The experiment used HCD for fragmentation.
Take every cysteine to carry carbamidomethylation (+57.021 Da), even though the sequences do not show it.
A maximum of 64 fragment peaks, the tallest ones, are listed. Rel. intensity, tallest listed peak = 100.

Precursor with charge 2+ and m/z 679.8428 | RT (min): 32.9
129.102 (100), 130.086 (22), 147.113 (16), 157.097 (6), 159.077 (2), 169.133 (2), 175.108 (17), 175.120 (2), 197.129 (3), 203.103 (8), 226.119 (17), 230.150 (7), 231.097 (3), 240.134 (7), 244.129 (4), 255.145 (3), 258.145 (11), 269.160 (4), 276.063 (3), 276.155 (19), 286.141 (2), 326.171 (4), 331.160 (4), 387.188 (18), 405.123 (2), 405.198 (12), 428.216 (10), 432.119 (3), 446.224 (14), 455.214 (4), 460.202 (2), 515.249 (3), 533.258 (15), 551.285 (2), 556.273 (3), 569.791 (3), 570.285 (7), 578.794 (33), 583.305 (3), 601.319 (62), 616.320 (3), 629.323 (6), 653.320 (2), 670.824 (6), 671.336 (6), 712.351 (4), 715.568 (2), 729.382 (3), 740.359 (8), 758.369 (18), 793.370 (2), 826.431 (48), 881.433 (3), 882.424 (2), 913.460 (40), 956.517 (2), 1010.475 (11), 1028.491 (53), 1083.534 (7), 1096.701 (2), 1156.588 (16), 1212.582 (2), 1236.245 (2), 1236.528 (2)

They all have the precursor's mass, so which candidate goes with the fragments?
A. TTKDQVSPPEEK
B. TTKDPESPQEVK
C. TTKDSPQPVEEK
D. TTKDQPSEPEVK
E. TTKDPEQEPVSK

Answer: C
Matched b and y ions by option: 12 for A, 9 for B, 18 for C, 12 for D and 9 for E.

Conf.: 99%
Identified fragments: 129.102 (y1-H2O), 601.319 (y5), 1028.491 (y9), 826.431 (y7), 913.460 (y8), 578.794 (y10^2), 130.086 (y1-NH3), 276.155 (y2), 387.188 (y3-H2O), 758.369 (b7), 226.119 (int. PQ), 175.108 (a2), 1156.588 (y10), 147.113 (y1), 533.258 (b5), 446.224 (b4), 405.198 (y3), 258.145 (y2-H2O), 1010.475 (y9-H2O), 428.216 (b8^2), 203.103 (b2), 740.359 (b7-H2O), 230.150 (int. TK), 1083.534 (b10), 570.285 (y10-NH3^2), 671.336 (parent-NH3^2), 629.323 (y11^2), 455.214 (int. PVEE), 331.160 (int. KDS), 326.171 (int. PVE), 712.351 (y6-NH3), 244.129 (int. KD), 583.305 (y5-H2O), 569.791 (y10-H2O^2), 197.129 (int. PV), 729.382 (y6), 515.249 (b5-H2O), 1212.582 (b11), 551.285 (int. PQPVE), 169.133 (int. PV-CO)